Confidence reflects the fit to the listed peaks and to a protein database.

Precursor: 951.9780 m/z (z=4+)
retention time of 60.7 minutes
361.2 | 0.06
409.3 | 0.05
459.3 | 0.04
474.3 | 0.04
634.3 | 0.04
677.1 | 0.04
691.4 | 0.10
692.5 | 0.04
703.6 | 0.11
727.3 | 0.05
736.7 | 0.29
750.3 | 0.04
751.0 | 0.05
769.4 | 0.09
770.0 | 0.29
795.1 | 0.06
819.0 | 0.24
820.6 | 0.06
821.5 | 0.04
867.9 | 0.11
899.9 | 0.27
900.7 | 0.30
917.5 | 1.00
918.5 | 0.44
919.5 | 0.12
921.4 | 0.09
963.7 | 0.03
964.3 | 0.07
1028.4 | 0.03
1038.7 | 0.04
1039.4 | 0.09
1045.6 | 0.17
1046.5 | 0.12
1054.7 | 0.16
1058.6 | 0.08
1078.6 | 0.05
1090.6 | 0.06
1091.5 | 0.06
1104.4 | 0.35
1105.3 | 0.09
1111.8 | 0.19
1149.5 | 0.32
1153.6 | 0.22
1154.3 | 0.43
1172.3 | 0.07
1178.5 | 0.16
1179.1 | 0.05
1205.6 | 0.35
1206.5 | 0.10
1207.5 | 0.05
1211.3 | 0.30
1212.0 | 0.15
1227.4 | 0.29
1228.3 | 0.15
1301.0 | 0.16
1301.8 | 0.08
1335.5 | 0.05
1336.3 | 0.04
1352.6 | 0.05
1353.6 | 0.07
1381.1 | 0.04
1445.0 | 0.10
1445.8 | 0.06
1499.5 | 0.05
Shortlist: {"(+304.21)-RYPLEDHPEFPLPPDVVFFC(+57.02)QPEGC(+57.02)LSVR": "99%"}
Mods: an iTRAQ 8-plex tag on the N-terminus, carbamidomethylation on C20 and carbamidomethylation on C25; Mass error: +2.2 ppm; Cleavages seen: 17 of 28; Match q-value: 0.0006; Measured neutral mass: 3803.883 Da
Fragment matches: 361.2 y_3+; 459.3 y_8++; 474.3 y_4+; 634.3 y_5+; 677.1 y_11++; 691.4 y_6+; 692.5 y_6+ 13C; 703.6 b_15+++ or b_3-H2O+; 736.7 b_16+++; 750.3 y_12++; 795.1 b_10++; 820.6 y_7+; 821.5 y_7+ 13C; 867.9 b_19+++; 899.9 b_12++; 917.5 y_8+; 918.5 y_8+ 13C; 963.7 b_5+; 1028.4 y_9-NH3+; 1045.6 y_9+; 1046.5 y_9+ 13C; 1054.7 b_15++; 1078.6 b_6+; 1104.4 b_16++; 1153.6 b_17++; 1205.6 y_10+; 1206.5 y_10+ 13C; 1211.3 b_28+++; 1227.4 b_18++; 1301.0 b_19++; 1352.6 y_11+; 1381.1 b_20++; 1445.0 b_21++; 1499.5 y_12+

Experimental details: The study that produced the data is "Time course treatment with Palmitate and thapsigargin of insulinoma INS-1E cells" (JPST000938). Organism(s): Rattus rattus. The protease used was trypsin. MS/MS on LTQ Orbitrap Velos, fragmentation by CID. Fragments were measured at unit resolution, so match them within 0.5 m/z.